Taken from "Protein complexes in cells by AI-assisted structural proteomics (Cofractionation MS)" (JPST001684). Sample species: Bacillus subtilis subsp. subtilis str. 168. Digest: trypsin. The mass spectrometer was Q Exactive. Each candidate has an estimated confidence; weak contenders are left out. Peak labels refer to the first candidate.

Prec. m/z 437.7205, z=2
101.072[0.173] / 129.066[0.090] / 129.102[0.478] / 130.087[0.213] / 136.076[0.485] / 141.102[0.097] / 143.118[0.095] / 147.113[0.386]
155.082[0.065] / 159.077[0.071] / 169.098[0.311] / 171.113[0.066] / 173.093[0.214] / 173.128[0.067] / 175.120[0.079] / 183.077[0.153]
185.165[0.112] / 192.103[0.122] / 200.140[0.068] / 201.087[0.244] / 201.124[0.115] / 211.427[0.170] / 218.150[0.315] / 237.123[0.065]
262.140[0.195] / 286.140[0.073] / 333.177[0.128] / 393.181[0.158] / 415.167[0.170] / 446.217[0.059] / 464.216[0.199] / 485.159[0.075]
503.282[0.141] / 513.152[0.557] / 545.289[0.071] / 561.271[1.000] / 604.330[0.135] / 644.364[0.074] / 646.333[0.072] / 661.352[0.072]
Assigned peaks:
147.113,y1
262.140,y2
393.181,y3
464.216,y4
561.271,y5
201.087,b2
129.102,y1-18
130.087,y1-17
183.077,b2-18
173.093,a2
415.167,internal-PAMD
Leading candidate: EAIPAMDK (0.99)
Chemical formula: C37H63N9O13S; Calculated mass: 873.4266 Da; Error: -0.2 ppm; Bonds covered: 6 of 7; Protein's organism: Bacillus subtilis; Precursor neutral mass: 873.426 Da; Residues the ladder does not order: E1-A2